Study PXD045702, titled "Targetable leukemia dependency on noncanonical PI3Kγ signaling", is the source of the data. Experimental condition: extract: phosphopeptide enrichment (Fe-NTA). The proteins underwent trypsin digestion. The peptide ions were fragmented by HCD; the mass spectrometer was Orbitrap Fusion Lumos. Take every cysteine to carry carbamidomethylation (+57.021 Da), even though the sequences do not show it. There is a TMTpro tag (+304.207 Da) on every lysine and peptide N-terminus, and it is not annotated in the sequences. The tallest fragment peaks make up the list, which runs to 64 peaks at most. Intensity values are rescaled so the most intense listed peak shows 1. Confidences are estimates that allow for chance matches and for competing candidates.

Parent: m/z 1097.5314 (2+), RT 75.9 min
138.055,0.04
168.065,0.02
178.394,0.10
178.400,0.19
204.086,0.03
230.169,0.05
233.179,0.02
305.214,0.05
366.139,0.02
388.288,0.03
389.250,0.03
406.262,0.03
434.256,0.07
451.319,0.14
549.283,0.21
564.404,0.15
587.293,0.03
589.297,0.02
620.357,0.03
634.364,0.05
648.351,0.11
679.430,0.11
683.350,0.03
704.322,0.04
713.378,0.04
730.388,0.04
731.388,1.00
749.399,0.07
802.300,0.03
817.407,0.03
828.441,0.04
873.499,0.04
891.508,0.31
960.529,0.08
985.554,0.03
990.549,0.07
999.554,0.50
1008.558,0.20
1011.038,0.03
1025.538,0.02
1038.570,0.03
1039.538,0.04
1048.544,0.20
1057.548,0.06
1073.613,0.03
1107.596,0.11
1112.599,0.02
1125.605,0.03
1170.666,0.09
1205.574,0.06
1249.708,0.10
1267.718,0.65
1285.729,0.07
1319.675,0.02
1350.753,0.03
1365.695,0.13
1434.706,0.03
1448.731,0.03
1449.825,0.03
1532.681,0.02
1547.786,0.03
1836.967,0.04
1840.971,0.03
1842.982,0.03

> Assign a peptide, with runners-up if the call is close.
1. EDVT[+79.9663]PPLS[+79.9663]PDDLK (prob. 99%)

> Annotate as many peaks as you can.
- 305.21: cleaved tag
- 406.26: a1
- 434.26: b1
- 451.32: y1
- 549.28: b2
- 564.40: y2
- 620.36: a3
- 634.36: y9-H3PO4^2
- 648.35: b3
- 679.43: y3
- 683.35: y9^2
- 731.39: b4-H3PO4
- 828.44: b5-H3PO4
- 873.50: y5-H2O
- 891.51: y5
- 960.53: y6-H3PO4
- 1038.57: b7-H3PO4
- 1048.54: precursor-H3PO4^2
- 1073.61: y7-H3PO4
- 1170.67: y8-H3PO4
- 1205.57: b8-H3PO4
- 1267.72: y9-H3PO4
- 1365.70: y9
- 1448.73: y10-H3PO4
- 1532.68: b11-H3PO4

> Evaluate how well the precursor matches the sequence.
That is an error of -1.0 ppm, since the calculated m/z is 1097.5325.

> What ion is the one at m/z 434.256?
The peak at m/z 434.256 is b1: the first residue (E), charge 1+.